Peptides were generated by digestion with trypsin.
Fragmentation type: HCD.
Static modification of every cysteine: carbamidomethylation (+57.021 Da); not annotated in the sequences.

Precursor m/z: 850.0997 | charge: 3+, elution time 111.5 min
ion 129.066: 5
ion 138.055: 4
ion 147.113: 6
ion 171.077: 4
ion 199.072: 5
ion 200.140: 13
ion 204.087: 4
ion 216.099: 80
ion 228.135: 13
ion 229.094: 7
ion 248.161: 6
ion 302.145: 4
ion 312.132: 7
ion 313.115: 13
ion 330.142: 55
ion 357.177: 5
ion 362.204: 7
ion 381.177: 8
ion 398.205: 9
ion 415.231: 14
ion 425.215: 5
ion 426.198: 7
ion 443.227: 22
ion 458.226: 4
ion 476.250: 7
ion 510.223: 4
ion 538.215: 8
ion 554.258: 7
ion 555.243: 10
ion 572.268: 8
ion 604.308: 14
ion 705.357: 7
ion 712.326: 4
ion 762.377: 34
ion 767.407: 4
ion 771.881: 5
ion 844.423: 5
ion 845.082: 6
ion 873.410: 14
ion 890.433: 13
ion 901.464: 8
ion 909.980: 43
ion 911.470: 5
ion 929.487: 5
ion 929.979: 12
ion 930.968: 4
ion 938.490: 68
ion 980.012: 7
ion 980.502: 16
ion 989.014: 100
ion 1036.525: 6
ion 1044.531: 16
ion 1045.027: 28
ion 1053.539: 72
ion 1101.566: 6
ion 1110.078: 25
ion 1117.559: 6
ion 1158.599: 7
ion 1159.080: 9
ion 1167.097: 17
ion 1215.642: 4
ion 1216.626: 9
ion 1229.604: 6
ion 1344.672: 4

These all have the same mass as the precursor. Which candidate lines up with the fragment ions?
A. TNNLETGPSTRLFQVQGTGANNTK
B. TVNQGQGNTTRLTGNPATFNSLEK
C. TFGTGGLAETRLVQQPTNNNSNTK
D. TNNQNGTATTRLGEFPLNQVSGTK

Option A, TNNLETGPSTRLFQVQGTGANNTK. Count the b and y ions that match: 20 for A, 5 for B, 5 for C and 8 for D.

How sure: very strong
Fragment annotation: y1 +K at 147.113; y2 +T at 248.161; y3 +N at 362.204; y4 +N at 476.250; y6 +GA at 604.308; y7 +T at 705.357; y8 +G at 762.377; y9 +Q at 890.433; y11 +QV at 1117.559; y14 2+ +RLF at 767.407; y17 2+ +PST at 909.980; y18 2+ +G at 938.490; y19 2+ +T at 989.014; y20 2+ +E at 1053.539; y21 2+ +L at 1110.078; y22 2+ +N at 1167.097; b2 +TN at 216.099; b3 +N at 330.142; b4 +L at 443.227; b5 +E at 572.268; y9-NH3 at 873.410; y17-NH3 2+ at 901.464; y18-H2O 2+ at 929.487; y18-NH3 2+ at 929.979; y19-H2O 2+ at 980.012; y19-NH3 2+ at 980.502; y20-H2O 2+ at 1044.531; y20-NH3 2+ at 1045.027; y21-NH3 2+ at 1101.566; b2-NH3 at 199.072; b3-H2O at 312.132; b3-NH3 at 313.115; b4-H2O at 425.215; b4-NH3 at 426.198; b5-H2O at 554.258; b5-NH3 at 555.243; b7-H2O at 712.326; b14-NH3 2+ at 771.881; a3 at 302.145; a4 at 415.231; parent-NH3 3+ at 844.423; int. GA at 129.066; int. NL-CO at 200.140; int. NL at 228.135; int. NN at 229.094; int. NLE at 357.177; int. NLET at 458.226